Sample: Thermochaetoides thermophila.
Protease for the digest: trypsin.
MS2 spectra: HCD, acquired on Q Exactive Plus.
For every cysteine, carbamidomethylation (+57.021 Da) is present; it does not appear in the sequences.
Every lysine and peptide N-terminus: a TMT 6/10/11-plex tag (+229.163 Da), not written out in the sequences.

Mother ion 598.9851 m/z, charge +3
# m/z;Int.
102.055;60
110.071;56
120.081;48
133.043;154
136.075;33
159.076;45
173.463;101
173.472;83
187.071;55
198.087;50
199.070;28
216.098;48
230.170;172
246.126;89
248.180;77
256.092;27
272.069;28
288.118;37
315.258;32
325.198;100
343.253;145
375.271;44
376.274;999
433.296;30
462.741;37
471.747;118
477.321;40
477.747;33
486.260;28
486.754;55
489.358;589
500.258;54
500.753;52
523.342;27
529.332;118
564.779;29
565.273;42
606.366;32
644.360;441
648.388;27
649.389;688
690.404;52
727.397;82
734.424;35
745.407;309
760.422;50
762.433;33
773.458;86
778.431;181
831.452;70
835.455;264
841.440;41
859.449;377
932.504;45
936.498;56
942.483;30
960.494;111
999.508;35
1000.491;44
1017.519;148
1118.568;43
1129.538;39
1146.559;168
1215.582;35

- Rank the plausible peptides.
  LWDTNTGECLK
How sure: high, 99%

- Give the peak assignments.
  imm E at 102.055; imm C(cam) at 133.043; internal TG at 159.076; internal GE at 187.071; internal TN-H2O at 198.087; internal TN at 216.098; whole tag at 230.170; internal TGE at 288.118; a1 at 315.258; y3^2+ at 325.198; b1 at 343.253; y1 at 376.274; y2 at 489.358; b2 at 529.332; b3 at 644.360; y3 at 649.389; b4-H2O at 727.397; b4 at 745.407; y4-H2O at 760.422; y4 at 778.431; a5 at 831.452; y5 at 835.455; b5-H2O at 841.440; b5 at 859.449; a6 at 932.504; y6 at 936.498; b6-H2O at 942.483; b6 at 960.494; b7-H2O at 999.508; b7-NH3 at 1000.491; b7 at 1017.519; a8 at 1118.568; b8-NH3 at 1129.538; b8 at 1146.559

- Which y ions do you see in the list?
  y1, y2, y3, y4, y5 and y6.

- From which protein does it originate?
  CTLH domain-containing protein (CTHT_0061820, G0SFF1, Chaetomium thermophilum), residues 551 to 561.

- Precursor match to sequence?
  Theoretical m/z = 598.9869, thus error = -2.9 ppm.

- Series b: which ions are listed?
  b1, b2, b3, b4, b5, b6, b7 and b8.